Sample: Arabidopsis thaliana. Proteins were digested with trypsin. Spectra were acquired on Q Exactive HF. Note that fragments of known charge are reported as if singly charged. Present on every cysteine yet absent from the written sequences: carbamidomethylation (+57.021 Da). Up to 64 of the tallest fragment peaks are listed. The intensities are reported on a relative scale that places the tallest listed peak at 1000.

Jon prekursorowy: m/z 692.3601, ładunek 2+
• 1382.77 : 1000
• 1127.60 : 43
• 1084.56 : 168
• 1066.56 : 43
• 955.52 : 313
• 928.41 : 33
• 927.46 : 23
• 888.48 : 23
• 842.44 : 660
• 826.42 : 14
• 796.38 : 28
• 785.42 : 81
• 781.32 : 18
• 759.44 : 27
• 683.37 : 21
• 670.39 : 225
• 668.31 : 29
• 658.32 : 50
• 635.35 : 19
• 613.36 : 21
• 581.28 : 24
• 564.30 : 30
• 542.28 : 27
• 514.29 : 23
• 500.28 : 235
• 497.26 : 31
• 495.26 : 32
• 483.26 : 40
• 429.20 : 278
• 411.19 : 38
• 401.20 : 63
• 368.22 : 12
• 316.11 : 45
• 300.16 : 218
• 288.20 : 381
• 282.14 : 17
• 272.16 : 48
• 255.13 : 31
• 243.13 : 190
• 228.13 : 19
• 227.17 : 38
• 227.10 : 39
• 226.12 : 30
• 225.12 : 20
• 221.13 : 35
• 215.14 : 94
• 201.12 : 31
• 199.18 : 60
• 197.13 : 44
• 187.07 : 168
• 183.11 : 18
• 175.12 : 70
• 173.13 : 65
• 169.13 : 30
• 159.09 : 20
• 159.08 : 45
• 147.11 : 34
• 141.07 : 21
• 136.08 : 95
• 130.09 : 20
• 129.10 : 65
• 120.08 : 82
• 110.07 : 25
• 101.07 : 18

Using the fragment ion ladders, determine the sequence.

In neutral form, the 2+ precursor at m/z 692.3601 has a mass of 1382.706 Da.

From a start of water plus a proton (19.018), the y ions read from the C-terminal end:
y1 175.12: +156.10 = R
y2 288.20: +113.08 = L/I
y4 500.28: +212.08 = a gap that fits D + P (order open)
y5 613.36: +113.08 = L/I
y6 670.39: +57.03 = G
y7 785.42: +115.03 = D
y8 842.44: +57.02 = G
y9 955.52: +113.08 = L/I
y10 1084.56: +129.04 = E
MH+ minus the last y ion: 299.15 = a gap that fits L/I + W (order open)

b series, read from the N-terminus, starting from a proton (1.007):
b? 187.07: +186.06 = a gap that fits W, or A + D, or E + G (order open)
b? 300.16: +113.09 = L/I
b? 429.20: +129.04 = E
b? 542.28: +113.08 = L/I

These steps get as far as [186.06]LELGDGL[212.08]LR, leaving the gaps open. Mass does not tell L from I, so L stands for either.

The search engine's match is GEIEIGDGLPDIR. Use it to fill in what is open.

Gap 186.06 -> GE (186.064)
Gap 212.08 -> PD (212.080)
Calculated mass 1382.704 Da; observed 1382.706 Da.

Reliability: 99%
Explained peaks: [(842.44, "y8"), (288.20, "y2"), (955.52, "y9"), (429.20, "b4"), (500.28, "y4"), (670.39, "y6"), (300.16, "b3"), (243.13, "int. EI"), (1084.56, "y10"), (187.07, "b2"), (215.14, "int. EI-CO"), (785.42, "y7"), (175.12, "y1"), (401.20, "a4"), (272.16, "a3"), (159.08, "a2"), (1066.56, "y10-H2O"), (483.26, "y4-NH3"), (411.19, "b4-H2O"), (542.28, "b5"), (514.29, "a5"), (613.36, "y5"), (225.12, "int. EI-H2O"), (282.14, "b3-H2O")]